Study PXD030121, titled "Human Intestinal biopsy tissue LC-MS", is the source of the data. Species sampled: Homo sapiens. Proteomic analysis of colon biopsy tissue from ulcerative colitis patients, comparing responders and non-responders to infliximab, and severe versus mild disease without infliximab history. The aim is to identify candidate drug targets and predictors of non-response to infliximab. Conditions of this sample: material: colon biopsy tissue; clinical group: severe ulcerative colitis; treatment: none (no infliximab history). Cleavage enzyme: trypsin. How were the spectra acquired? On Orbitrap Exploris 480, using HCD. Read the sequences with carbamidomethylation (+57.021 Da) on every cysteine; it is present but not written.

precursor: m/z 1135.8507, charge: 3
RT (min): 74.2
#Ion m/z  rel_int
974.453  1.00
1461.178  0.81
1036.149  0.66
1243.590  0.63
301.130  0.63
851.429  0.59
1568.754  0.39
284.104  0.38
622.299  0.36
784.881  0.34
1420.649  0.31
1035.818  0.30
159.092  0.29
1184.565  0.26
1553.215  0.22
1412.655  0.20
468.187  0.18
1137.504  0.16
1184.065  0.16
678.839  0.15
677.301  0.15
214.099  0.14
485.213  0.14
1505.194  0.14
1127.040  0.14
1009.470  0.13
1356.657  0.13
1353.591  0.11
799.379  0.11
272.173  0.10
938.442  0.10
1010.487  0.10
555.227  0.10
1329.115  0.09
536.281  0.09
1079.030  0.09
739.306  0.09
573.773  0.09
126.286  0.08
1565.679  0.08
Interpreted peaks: 272.173 -> y2 +PR, 536.281 -> y4 +TY, 938.442 -> y7 +SWE, 1009.470 -> y8 +A, 573.773 -> y9 2+ +H, 1243.590 -> y10 +P, 622.299 -> y10 2+, 1356.657 -> y11 +I, 678.839 -> y11 2+, 1568.754 -> y13 +PD, 784.881 -> y13 2+, 1184.065 -> y20 2+, 1412.655 -> y24 2+, 1461.178 -> y25 2+ +P, 1553.215 -> y27 2+ +PS, 1035.818 -> y27 3+, 301.130 -> b2 +WN, 485.213 -> b4 +PS, 1127.040 -> y19-NH3 2+, 284.104 -> b2-NH3, 468.187 -> b4-NH3, 555.227 -> internal PPACE, 159.092 -> immonium W, 1036.149 -> y27 3+ 13C, 1184.565 -> y20 2+ 13C
Proposed peptide: WNPSPPACEPNSCINLPDIPHASWETYPR (90%)
Modifications: only the fixed ones | Molecular formula: C151H217N41O46S2 | Explained intensity: 68% | Cleavages seen: 12 of 28 | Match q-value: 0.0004 | Protein: C4b-binding protein alpha chain (C4BPA, P04003) | Residues: 287-315